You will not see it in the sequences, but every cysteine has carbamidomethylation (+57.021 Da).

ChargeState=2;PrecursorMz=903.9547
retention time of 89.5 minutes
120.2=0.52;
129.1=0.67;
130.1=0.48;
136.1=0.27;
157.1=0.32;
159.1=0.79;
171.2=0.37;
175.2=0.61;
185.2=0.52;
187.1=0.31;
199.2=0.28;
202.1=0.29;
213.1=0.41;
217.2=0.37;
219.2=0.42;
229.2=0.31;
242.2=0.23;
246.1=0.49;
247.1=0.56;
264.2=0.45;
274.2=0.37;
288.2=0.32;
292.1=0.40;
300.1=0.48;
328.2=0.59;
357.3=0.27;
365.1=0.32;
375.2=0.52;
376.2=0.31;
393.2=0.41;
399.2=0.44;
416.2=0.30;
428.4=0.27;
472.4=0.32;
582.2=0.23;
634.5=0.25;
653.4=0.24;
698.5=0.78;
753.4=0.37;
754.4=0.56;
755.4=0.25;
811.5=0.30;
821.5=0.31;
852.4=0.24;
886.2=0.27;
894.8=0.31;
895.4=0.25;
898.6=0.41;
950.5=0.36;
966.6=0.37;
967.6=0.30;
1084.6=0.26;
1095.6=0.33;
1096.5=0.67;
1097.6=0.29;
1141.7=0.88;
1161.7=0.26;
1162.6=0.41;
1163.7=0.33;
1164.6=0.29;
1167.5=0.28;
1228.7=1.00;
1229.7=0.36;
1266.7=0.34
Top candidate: QYTWSGGESLPELIAR 0.99
Molecular formula: C81H123N21O26
Monoisotopic mass: 1805.8948 Da
Share of listed intensity explained: 36%
Bond coverage: 11 of 15
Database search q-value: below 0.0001
Measured neutral mass: 1805.895 Da
Marked peaks: y1 at 175.2; y2 at 246.1; y4 at 472.4; y6 at 698.5; y7 at 811.5; y8 at 898.6; y10 at 1084.6; y11 at 1141.7; y12 at 1228.7; b2 at 292.1; b3 at 393.2; b2-H2O at 274.2; b3-H2O at 375.2; a2 at 264.2; a3 at 365.1; precursor-H2O^2+ at 894.8; imm(Y) at 136.1; imm(W) at 159.1; y12 13C at 1229.7

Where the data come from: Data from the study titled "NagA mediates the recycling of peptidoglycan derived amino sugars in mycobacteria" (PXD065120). Species: Mycolicibacterium smegmatis. Sample conditions: material: whole cells; medium: Middlebrook 7H9; time: mid-exponential phase (OD600 0.8); genotype: wild type. The digestion used trypsin. Mass spectrometer: Orbitrap Fusion. Fragment m/z values are accurate only to about 0.5.